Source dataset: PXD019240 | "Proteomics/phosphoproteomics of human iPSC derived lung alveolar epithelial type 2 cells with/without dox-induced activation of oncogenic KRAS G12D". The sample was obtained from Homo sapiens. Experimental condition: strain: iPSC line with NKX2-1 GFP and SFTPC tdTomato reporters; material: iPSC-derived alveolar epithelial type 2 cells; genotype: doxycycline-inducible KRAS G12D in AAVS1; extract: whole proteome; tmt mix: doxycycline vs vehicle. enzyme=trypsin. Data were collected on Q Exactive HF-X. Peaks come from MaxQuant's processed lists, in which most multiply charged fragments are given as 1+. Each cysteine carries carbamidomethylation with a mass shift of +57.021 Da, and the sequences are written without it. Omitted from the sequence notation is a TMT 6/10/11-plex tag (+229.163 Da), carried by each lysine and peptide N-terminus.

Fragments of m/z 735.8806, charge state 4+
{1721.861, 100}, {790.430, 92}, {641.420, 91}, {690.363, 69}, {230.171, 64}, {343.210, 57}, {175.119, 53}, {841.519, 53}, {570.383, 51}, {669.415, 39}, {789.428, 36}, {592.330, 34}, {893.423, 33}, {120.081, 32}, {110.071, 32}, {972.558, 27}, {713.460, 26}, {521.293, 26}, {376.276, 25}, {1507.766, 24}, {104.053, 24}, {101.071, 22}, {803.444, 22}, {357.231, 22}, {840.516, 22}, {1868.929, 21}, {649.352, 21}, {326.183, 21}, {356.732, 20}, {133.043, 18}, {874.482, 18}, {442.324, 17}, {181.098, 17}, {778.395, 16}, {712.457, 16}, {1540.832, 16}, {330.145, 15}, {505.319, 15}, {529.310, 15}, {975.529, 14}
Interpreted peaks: 104.053 = imm(M), 120.081 = imm(F), 133.043 = imm(C(cam)), 175.119 = y1, 230.171 = cleaved tag, 521.293 = b3, 592.330 = b4, 649.352 = b5, 669.415 = PKVD internal, 690.363 = y6, 778.395 = b6, 803.444 = y7, 874.482 = y8, 893.423 = b7, 975.529 = y9, 1507.766 = b10, 1721.861 = b12, 1868.929 = b13
Match: AGYAGEDCPKVDFPTAIGMVVER [99%]
Mods: only the fixed ones; Formula: C124[13C]8H208N30[15N]2O39S2; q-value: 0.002; From protein: Actin-like protein 6A (ACTL6A, O96019); Observed mass: 2939.493 Da